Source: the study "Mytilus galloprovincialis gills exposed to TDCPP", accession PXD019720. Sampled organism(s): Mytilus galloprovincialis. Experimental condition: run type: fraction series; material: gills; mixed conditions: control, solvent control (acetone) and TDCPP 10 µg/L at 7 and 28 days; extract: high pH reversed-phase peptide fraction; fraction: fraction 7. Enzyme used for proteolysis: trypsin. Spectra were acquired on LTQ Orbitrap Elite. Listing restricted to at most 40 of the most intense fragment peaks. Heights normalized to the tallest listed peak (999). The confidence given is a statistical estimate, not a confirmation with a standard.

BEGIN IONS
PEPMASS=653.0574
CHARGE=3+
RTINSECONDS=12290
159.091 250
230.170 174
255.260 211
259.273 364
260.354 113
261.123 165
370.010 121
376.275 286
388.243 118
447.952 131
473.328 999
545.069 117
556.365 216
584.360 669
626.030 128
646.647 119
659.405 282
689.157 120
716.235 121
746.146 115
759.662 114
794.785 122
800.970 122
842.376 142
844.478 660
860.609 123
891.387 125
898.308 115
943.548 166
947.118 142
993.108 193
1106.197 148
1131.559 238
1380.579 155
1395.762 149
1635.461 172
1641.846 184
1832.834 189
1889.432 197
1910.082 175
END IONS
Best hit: (+229.16)-SPGIPYVLEIWPK(+229.16) (prob. 0.99)
Modified residues: a TMT 6/10/11-plex tag on the N-terminus and a TMT 6/10/11-plex tag on K13; Chemical formula: C90[13C]8H151N17[15N]2O22; Error: +0.7 ppm; Explained intensity: 44%; Backbone bonds with an ion: 6 of 12; Species: Mytilus galloprovincialis
Peak assignments:
| m/z | ion |
|---|---|
| 473.328 | y2+ |
| 584.360 | b4+ |
| 844.478 | b6+ |
| 376.275 | y1+ |
| 659.405 | y3+ |
| 159.091 | imm. W |
| 556.365 | a4+ |
| 230.170 | tag ion |
| 943.548 | b7+ |